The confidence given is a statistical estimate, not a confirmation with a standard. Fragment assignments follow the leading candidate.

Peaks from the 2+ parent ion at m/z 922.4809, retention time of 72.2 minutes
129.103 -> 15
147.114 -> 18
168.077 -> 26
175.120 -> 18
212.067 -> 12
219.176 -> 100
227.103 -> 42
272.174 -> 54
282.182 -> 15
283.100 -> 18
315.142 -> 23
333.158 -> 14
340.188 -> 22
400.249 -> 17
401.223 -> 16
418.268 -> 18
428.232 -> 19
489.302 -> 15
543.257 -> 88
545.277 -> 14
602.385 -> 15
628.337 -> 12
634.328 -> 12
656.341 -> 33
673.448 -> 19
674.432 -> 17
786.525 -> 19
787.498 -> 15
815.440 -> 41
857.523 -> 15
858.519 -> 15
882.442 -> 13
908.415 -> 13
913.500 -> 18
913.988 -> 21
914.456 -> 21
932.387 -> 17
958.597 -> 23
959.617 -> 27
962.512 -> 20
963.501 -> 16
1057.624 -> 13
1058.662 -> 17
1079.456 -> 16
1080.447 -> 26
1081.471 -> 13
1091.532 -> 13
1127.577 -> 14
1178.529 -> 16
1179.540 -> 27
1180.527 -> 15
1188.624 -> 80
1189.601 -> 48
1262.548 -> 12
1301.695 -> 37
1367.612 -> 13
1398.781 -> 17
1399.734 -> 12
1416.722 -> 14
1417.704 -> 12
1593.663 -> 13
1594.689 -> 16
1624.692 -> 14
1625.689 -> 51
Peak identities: 175.120 = y1, 272.174 = y2, 815.440 = y7, 962.512 = y8, 1188.624 = y10, 1301.695 = y11, 333.158 = b3, 543.257 = b5, 656.341 = b6, 882.442 = b8, 168.077 = b2-H2O, 315.142 = b3-H2O, 428.232 = b4-H2O, 340.188 = LPE internal
Likeliest peptide: QGFID[Dehydrated]LPEFPFGLEPR
Posterior probability: 40%
Competing matches: nothing close
Neutral mass: 1842.947 Da

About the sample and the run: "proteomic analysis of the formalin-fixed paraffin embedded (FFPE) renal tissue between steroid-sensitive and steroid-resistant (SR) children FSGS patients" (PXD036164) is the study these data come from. Sample origin: Homo sapiens. Recorded for this sample: material: kidney biopsy, formalin-fixed paraffin-embedded; clinical group: focal segmental glomerulosclerosis (children). Proteins were cut into peptides with trypsin. Which instrument and fragmentation? Q Exactive HF and HCD.